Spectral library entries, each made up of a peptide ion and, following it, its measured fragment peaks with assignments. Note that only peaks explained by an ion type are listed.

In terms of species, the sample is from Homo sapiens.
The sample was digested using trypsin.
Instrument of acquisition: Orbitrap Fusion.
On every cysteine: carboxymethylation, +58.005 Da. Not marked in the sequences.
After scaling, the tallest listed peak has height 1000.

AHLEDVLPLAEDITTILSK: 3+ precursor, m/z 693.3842
183.148 -- 191 <LP-CO internal>
211.143 -- 112 <LP internal>
216.133 -- 57 <y2-H2O+>
234.144 -- 124 <y2+>
282.181 -- 115 <PLA internal>
347.227 -- 98 <y3+>
389.707 -- 89 <b7++>
438.233 -- 144 <b8++>
460.316 -- 95 <y4+>
526.249 -- 117 <PLAED internal>
561.358 -- 114 <y5+>
566.258 -- 97 <b5+>
647.315 -- 66 <b6-H2O+>
650.870 -- 311 <y12++>
662.406 -- 209 <y6+>
665.324 -- 625 <b6+>
750.406 -- 104 <a7+>
778.410 -- 1000 <b7+>
890.515 -- 220 <y8+>
988.548 -- 147 <b9+>
1019.557 -- 276 <y9+>
1090.595 -- 375 <y10+>
1203.676 -- 105 <y11+>
1300.724 -- 129 <y12+>
Confidence in the match: 99%